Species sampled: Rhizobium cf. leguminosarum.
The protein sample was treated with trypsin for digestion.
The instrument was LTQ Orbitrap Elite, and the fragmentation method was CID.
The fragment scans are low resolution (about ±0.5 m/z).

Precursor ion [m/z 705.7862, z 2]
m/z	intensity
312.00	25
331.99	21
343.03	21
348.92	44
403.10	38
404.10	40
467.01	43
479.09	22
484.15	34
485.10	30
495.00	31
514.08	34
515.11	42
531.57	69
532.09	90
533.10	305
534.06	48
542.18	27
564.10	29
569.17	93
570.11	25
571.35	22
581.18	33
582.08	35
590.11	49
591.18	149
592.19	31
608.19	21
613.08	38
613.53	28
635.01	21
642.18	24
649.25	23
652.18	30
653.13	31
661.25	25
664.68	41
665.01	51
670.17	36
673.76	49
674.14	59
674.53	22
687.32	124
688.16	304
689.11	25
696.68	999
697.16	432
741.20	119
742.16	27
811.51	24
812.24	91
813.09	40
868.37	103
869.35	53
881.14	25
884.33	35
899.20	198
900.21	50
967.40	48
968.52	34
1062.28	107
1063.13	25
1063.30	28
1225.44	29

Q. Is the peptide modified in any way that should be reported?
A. Modified: yes (carbamidomethylation on C7 and oxidation on M8).

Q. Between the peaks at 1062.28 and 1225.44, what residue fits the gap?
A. Here the gap is 163.16, a match for tyrosine (Y) with its residue mass of 163.06.

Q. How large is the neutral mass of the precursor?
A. 1409.558 Da, the result of (m/z minus 1.00728) times 2.

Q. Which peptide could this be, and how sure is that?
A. QGYYSAC[Carbamidomethyl]M[Oxidation]DTAK [99%]

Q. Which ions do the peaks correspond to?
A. 331.99 (b3-17), 484.15 (a4), 495.00 (b4-17), 532.09 (y9^2+), 564.10 (y5-17), 582.08 (b5-17), 652.18 (b6-18), 653.13 (b6-17), 670.17 (b6), 696.68 (parent-18^2+), 741.20 (y6), 742.16 (y6 M+1), 812.24 (y7), 881.14 (y8-18), 899.20 (y8), 900.21 (y8 M+1), 1062.28 (y9), 1063.13 (y9 M+1), 1225.44 (y10)

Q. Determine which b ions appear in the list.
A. b6.

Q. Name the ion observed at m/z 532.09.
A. m/z 532.09 corresponds to y9^2+, i.e. the last 9 residues (YSACMDTAK), charge 2+.

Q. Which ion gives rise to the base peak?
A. m/z 696.68 is assigned as parent-18^2+, that is, the whole peptide after loss of water.